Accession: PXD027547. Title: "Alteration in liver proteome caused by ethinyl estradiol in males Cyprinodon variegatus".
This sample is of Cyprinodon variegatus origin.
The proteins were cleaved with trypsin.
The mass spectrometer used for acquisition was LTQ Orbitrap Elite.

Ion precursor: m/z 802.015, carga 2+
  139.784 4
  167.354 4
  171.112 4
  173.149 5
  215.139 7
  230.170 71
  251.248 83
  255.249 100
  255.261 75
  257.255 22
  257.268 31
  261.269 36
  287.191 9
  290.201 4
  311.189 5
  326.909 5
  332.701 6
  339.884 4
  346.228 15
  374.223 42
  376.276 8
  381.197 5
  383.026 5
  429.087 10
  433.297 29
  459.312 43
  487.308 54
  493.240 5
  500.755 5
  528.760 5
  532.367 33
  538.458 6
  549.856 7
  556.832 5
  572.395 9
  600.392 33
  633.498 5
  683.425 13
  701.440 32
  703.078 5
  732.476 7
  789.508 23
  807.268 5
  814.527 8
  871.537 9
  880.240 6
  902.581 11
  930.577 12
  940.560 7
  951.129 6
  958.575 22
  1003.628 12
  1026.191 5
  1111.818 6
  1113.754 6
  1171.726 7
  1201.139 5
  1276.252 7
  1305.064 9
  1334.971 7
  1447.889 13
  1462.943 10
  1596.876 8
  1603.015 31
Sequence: (+229.16)-GSIITLGSIVGK(+229.16) - 0.99
Elemental formula: C67[13C]8H133N15[15N]2O20; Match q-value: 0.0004; Measured neutral mass: 1602.015 Da; Residues the ladder does not order: none
Marked peaks:
376.276 → y1
433.297 → y2
532.367 → y3
732.476 → y5
789.508 → y6
902.581 → y7
1003.628 → y8
287.191 → b1
374.223 → b2
487.308 → b3
600.392 → b4
701.440 → b5
814.527 → b6
871.537 → b7
958.575 → b8
549.856 → y9-H2O(2+)
683.425 → b5-H2O
940.560 → b8-H2O
346.228 → a2
459.312 → a3
572.395 → a4
930.577 → a8
1603.015 → p
230.170 → whole tag